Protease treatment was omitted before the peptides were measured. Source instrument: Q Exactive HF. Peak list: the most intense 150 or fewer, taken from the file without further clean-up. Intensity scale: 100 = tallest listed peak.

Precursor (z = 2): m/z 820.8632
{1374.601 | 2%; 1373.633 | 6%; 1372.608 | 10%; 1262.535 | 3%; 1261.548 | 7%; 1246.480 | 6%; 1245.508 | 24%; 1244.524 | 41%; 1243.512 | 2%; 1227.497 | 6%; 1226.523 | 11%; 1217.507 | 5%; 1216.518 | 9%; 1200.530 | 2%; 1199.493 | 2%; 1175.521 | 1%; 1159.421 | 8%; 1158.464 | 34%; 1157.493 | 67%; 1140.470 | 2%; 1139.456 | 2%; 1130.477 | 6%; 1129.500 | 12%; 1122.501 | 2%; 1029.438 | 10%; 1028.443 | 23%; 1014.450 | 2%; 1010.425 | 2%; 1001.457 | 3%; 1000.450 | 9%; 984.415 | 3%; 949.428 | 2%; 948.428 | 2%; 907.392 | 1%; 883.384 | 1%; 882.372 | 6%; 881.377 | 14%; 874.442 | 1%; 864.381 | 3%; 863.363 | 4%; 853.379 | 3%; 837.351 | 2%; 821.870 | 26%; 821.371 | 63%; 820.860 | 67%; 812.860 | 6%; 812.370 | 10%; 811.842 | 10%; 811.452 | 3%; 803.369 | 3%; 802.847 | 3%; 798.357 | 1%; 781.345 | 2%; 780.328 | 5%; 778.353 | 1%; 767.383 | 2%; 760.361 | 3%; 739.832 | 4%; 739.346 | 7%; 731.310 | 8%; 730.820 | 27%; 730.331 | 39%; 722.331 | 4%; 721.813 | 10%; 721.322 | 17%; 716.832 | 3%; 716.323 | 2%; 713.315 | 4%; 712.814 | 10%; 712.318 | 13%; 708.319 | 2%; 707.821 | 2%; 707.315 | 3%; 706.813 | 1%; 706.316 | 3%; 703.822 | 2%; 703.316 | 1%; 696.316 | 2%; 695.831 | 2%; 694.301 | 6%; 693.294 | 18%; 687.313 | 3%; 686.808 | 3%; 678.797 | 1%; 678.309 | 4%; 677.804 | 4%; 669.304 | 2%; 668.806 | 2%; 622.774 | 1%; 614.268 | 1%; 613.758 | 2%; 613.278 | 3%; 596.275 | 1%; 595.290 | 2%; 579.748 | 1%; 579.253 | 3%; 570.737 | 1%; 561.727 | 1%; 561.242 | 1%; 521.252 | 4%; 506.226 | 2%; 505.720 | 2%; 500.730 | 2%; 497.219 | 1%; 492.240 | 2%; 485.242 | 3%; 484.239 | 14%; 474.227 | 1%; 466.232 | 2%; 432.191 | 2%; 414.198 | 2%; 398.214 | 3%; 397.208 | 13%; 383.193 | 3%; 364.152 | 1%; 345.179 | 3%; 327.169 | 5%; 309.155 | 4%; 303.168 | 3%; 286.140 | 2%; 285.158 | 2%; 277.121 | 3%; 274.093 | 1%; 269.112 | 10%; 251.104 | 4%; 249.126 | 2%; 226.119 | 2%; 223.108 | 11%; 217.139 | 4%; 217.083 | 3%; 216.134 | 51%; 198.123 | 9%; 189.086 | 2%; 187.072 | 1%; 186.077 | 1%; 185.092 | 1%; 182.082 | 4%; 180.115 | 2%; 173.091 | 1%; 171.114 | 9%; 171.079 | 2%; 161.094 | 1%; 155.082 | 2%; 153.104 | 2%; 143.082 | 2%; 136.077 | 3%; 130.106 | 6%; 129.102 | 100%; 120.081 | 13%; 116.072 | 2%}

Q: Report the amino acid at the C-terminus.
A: Y (tyrosine).

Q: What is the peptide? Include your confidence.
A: {"SYNRGDSTFESKSY": "99%"}

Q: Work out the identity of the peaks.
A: 120.081 imm(F), 136.077 imm(Y), 161.094 internal ST-CO, 171.079 internal ST-H2O, 182.082 y1, 189.086 internal ST, 198.123 internal SK-H2O, 216.134 internal SK, 217.083 internal ES, 217.139 internal SK isotope, 223.108 a2, 249.126 internal TF, 251.104 b2, 269.112 y2, 277.121 internal FE, 285.158 internal SKS-H2O, 303.168 internal SKS, 327.169 internal ESK-H2O, 345.179 internal ESK, 364.152 internal FES, 397.208 y3, 398.214 y3 isotope, 432.191 b8-H2O²⁺, 466.232 y4-H2O, 484.239 y4, 485.242 y4 isotope, 492.240 internal FESK, 505.720 b9-H2O²⁺, 506.226 b9-H2O²⁺ isotope, 521.252 b4, 561.242 b5-NH3, 570.737 b10-NH3²⁺, 579.253 b10²⁺, 579.748 b10²⁺ isotope, 595.290 y5-H2O, 596.275 y5-NH3, 613.278 y5, 613.758 b11-H2O²⁺, 614.268 b11-NH3²⁺, 622.774 b11²⁺, 677.804 b12-H2O²⁺, 678.309 b12-NH3²⁺, 686.808 b12²⁺, 687.313 b12²⁺ isotope, 693.294 b6, 694.301 b6 isotope, 695.831 y12²⁺, 721.322 b13-H2O²⁺, 721.813 b13-NH3²⁺, 730.331 b13²⁺, 760.361 y6, 780.328 b7, 781.345 b7 isotope, 811.842 precursor-H2O²⁺, 812.370 precursor-NH3²⁺, 812.860 precursor-NH3²⁺ isotope, 820.860 precursor²⁺, 821.371 precursor²⁺ isotope, 821.870 precursor²⁺ 2nd isotope, 853.379 a8, 863.363 b8-H2O, 881.377 b8, 882.372 b8 isotope, 883.384 b8 2nd isotope, 948.428 y8, 949.428 y8 isotope, 1000.450 a9, 1001.457 a9 isotope, 1010.425 b9-H2O, 1028.443 b9, 1029.438 b9 isotope, 1129.500 a10, 1139.456 b10-H2O, 1140.470 b10-NH3, 1157.493 b10, 1216.518 a11, 1217.507 a11 isotope, 1226.523 b11-H2O, 1227.497 b11-NH3, 1244.524 b11, 1245.508 b11 isotope, 1372.608 b12, 1373.633 y12-NH3

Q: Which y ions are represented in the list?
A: y1, y2, y3, y4, y5, y6, y8 and y12.

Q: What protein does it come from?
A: Fibrinogen alpha chain (FGA, P02671), residues 588 to 601.